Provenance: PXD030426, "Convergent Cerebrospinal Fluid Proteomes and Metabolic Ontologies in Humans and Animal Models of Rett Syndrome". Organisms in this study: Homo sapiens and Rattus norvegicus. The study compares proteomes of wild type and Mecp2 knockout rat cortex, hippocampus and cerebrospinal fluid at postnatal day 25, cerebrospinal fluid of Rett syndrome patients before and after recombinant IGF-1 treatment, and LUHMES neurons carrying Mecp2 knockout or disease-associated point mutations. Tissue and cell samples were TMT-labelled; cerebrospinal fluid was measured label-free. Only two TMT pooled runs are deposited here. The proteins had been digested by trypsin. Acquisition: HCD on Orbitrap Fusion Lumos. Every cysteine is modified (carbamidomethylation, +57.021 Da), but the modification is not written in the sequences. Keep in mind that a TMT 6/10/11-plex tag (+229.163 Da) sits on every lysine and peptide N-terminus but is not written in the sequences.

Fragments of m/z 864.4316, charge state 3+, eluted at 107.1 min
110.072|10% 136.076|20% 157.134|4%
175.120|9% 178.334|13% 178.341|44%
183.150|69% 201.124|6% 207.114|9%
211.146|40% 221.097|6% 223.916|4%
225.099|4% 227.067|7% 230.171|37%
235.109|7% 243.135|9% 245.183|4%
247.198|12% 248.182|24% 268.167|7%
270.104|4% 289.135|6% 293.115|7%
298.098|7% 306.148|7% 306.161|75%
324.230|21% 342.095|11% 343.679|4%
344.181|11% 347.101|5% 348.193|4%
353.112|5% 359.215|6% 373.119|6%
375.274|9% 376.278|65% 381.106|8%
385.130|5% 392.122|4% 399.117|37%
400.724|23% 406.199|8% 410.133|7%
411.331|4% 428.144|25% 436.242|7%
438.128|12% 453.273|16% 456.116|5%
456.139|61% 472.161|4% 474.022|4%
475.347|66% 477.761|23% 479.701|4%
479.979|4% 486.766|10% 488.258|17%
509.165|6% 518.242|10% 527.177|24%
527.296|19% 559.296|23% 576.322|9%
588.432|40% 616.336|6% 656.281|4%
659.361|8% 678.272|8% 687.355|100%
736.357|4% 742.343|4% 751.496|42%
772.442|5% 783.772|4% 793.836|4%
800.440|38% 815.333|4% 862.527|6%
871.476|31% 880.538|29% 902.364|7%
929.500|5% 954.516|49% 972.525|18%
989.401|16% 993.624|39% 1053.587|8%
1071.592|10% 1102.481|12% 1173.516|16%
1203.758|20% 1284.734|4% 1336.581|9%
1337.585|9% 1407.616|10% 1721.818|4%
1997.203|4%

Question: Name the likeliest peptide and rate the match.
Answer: EEAQLATVLAYALSSHCPDMR
Certainty: 99%

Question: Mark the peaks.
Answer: {"110.072": "Imm-H", "136.076": "Imm-Y", "175.120": "y1", "230.171": "intact tag", "289.135": "y2-NH3", "306.148": "internal AYA", "306.161": "y2", "348.193": "internal LAY", "359.215": "b1", "373.119": "internal CPD", "385.130": "internal SHC", "472.161": "internal SSHC", "488.258": "b2", "518.242": "y4", "559.296": "b3", "659.361": "a4", "678.272": "y5", "687.355": "b4", "772.442": "a5", "800.440": "b5", "815.333": "y6", "871.476": "b6", "902.364": "y7", "954.516": "b7-H2O", "972.525": "b7", "989.401": "y8", "1053.587": "b8-H2O", "1071.592": "b8", "1102.481": "y9", "1173.516": "y10", "1336.581": "y11", "1337.585": "y11 isotope", "1407.616": "y12"}